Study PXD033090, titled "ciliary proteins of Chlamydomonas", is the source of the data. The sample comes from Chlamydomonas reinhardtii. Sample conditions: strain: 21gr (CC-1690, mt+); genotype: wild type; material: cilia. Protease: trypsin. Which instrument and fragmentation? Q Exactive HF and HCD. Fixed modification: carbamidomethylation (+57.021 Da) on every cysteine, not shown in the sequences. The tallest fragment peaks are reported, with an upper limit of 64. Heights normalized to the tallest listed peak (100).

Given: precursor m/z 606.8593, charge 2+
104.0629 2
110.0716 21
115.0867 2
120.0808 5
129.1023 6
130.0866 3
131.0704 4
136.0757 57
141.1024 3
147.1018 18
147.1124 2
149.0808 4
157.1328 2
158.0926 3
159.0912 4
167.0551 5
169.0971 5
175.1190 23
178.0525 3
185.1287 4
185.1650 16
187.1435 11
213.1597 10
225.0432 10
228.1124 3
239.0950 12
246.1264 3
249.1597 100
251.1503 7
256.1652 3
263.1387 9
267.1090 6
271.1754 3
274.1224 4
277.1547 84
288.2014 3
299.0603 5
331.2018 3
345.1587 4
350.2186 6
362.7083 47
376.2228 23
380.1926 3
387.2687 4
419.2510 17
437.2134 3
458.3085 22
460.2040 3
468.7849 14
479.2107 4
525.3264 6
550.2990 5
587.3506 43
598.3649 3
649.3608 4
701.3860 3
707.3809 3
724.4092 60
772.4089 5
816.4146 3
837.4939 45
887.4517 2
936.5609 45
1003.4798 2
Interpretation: YIVLHEAVLR
Confidence in the match: 0.99
Elemental formula: C57H93N15O14 | Calculated monoisotopic mass: 1211.7026 Da | Precursor mass error: +1.2 ppm | Matched intensity: 80% | Bonds covered: 9 of 9 | Protein: PF6 protein (CHLRE_10g434400v5, Q9ATK5) | Measured neutral mass: 1211.704 Da
Interpreted peaks:
- 175.1190: y(1)
- 288.2014: y(2)
- 387.2687: y(3)
- 458.3085: y(4)
- 587.3506: y(5)
- 724.4092: y(6)
- 362.7083: y(6)²⁺
- 837.4939: y(7)
- 419.2510: y(7)²⁺
- 936.5609: y(8)
- 468.7849: y(8)²⁺
- 525.3264: y(9)²⁺
- 277.1547: b(2)
- 376.2228: b(3)
- 158.0926: y(1)-NH3
- 271.1754: y(2)-NH3
- 707.3809: y(6)-NH3
- 249.1597: a(2)
- 185.1650: internal IV-CO
- 213.1597: internal IV
- 251.1503: internal LH
- 267.1090: internal HE
- 350.2186: internal VLH
- 380.1926: internal LHE
- 437.2134: internal HEAV
- 110.0716: H immonium
- 136.0757: Y immonium